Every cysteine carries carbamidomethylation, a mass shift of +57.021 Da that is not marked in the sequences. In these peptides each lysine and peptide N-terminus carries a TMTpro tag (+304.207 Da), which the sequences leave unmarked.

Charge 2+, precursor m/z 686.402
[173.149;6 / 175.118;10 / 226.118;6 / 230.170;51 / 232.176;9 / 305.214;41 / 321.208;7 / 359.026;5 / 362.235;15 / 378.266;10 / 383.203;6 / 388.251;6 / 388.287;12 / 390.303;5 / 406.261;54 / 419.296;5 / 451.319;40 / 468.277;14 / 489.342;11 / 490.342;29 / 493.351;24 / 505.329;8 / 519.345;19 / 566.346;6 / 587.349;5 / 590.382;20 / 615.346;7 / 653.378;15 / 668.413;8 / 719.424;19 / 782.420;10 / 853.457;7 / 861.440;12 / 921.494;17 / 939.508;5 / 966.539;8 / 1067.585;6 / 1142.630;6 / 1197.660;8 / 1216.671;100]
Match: TLAESDK [99%]
Mods: only the fixed ones
Theoretical neutral mass: 1370.7902 Da
Intensity explained: 39%
Backbone bonds with an ion: 6 of 6
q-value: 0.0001
From protein: Nuclear cap-binding protein subunit 1 (Ncbp1, Q3UYV9)
Protein's organism: Mus musculus
Measured neutral mass: 1370.789 Da
Residues the ladder does not order: none
Labelled peaks:
mz,ion
451.319,y1
566.346,y2
653.378,y3
782.420,y4
853.457,y5
966.539,y6
406.261,b1
519.345,b2
590.382,b3
719.424,b4
383.203,y4-NH3(2+)
378.266,a1
305.214,cleaved tag

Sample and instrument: The sample analysed here came from Mus musculus. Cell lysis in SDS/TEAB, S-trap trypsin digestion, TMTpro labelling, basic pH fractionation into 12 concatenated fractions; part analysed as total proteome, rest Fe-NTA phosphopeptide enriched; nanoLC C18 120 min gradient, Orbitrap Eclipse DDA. The sample was digested using trypsin.